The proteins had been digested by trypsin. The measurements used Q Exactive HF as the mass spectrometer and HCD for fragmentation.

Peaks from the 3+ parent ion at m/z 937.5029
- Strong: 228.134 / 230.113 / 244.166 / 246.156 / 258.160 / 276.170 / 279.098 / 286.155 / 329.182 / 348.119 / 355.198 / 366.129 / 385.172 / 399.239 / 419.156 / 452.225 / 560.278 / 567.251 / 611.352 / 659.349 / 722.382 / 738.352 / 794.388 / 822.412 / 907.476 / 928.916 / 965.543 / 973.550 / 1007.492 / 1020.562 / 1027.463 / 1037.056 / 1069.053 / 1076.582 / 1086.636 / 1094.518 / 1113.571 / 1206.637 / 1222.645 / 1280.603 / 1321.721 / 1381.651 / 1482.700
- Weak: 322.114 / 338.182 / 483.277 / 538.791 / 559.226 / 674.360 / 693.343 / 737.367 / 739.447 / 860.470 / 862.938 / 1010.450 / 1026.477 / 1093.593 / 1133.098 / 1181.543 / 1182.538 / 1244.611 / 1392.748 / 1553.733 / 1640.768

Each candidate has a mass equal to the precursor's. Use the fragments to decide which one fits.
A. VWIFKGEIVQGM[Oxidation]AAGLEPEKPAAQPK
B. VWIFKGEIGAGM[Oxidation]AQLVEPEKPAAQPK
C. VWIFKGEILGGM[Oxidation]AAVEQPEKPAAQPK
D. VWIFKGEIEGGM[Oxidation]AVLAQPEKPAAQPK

Option: C; peptide: VWIFKGEILGGM[Oxidation]AAVEQPEKPAAQPK. In terms of matched b and y ions, the counts are 12 for A, 12 for B, 19 for C and 13 for D.

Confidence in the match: 0.99
Explained peaks:
244.166 → y2
611.352 → y6
739.447 → y7
965.543 → y9
483.277 → y9^2
1093.593 → y10
1222.645 → y11
1321.721 → y12
1392.748 → y13
862.938 → y17^2
1069.053 → y21^2
1133.098 → y22^2
1206.637 → y23^2
286.155 → b2
399.239 → b3
860.470 → b7
973.550 → b8
1086.636 → b9
674.360 → b12^2
355.198 → y3-NH3
1076.582 → y10-NH3
538.791 → y10-NH3^2
1037.056 → y21-CH4SO^2
258.160 → a2
228.134 → internal-LGG
276.170 → internal-FK